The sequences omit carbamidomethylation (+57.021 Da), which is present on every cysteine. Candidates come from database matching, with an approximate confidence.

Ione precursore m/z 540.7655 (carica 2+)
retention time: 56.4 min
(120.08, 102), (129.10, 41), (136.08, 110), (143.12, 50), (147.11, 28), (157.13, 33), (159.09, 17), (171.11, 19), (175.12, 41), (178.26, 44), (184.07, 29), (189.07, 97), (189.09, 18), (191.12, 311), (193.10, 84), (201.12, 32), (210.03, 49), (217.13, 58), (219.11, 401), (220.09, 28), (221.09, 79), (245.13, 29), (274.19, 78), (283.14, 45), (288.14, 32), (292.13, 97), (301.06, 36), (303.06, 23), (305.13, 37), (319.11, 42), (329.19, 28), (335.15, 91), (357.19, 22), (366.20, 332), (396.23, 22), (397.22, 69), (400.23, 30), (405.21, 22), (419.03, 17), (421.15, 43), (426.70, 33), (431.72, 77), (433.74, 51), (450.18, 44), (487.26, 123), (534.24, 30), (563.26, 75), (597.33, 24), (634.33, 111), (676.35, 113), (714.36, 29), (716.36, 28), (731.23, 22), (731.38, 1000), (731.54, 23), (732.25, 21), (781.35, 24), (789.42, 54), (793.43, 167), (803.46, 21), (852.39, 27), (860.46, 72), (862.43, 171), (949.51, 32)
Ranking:
1. AFMPFSAGPR (confidence 99%)
Chemical formula: C50H73N13O12S | Precursor error: -5.4 ppm | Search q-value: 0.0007 | Source protein: Cytochrome P450 4B1 (Cyp4b1, Q64462) | Organism: Mus musculus | Order taken from the database: A1-F2, G8-P9
Annotation:
- 175.12: y(1)
- 329.19: y(3)
- 400.23: y(4)
- 487.26: y(5)
- 634.33: y(6)
- 731.38: y(7)
- 366.20: y(7)^2
- 862.43: y(8)
- 431.72: y(8)^2
- 219.11: b(2)
- 714.36: y(7)-NH3
- 357.19: y(7)-H2O^2
- 191.12: a(2)
- 217.13: internal-PF-CO
- 245.13: internal-PF
- 120.08: Imm-F

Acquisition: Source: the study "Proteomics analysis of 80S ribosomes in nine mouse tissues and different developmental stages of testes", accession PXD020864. Species of origin: Mus musculus. The sample: material: kidney; time: adult; extract: 80S ribosome (monosome) proteins. Protease for the digest: trypsin. The measurements used Orbitrap Fusion Lumos as the mass spectrometer and HCD for fragmentation.